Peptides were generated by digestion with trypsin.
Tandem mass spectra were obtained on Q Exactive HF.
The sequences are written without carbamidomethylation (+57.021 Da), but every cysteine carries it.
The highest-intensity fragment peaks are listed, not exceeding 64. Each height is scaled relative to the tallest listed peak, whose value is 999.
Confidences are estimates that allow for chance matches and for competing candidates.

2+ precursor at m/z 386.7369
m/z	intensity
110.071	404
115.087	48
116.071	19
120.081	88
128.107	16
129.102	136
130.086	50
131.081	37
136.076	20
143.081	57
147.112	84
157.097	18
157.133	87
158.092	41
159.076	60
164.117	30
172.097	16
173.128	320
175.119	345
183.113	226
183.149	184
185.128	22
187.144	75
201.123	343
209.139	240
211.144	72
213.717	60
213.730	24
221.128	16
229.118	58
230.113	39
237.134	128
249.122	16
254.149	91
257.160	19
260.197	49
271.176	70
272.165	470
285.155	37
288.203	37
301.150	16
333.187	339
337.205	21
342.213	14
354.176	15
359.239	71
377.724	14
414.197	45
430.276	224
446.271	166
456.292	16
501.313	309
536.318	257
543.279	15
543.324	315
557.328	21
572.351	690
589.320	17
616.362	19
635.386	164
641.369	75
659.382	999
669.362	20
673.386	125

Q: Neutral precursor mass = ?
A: The calculation (m/z − 1.00728) × 2 returns 771.459 Da.

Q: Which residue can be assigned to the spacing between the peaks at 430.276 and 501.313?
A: Difference 71.037, in line with alanine (A) (residue mass 71.037).

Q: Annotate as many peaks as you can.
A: y(1) 175.119; y(2) 288.203; y(3) 359.239; y(4) 430.276; y(5) 501.313; y(6) 572.351; y(7) 659.382; b(2) 201.123; y(1)-NH3 158.092; y(2)-NH3 271.176; y(3)-NH3 342.213; y(7)-H2O 641.369; b(2)-H2O 183.113; b(3)-H2O 254.149; a(2) 173.128; int(AA-CO) 115.087; int(SA-CO) 131.081; int(AA) 143.081; int(AL-CO) 157.133; int(SA) 159.076; int(AL) 185.128; int(SAA) 230.113; int(AAAA) 285.155; int(SAAA) 301.150

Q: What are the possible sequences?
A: ISAAAALR, firm

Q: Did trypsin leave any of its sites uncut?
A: None.

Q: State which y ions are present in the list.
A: y1, y2, y3, y4, y5, y6 and y7.

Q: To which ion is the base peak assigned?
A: m/z 659.382 is labelled y(7), which refers to the last 7 residues (SAAAALR), charge 1+.

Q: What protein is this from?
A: Mitogen-activated protein kinase 7 (Mapk7, Q9WVS8), residues 336 to 343.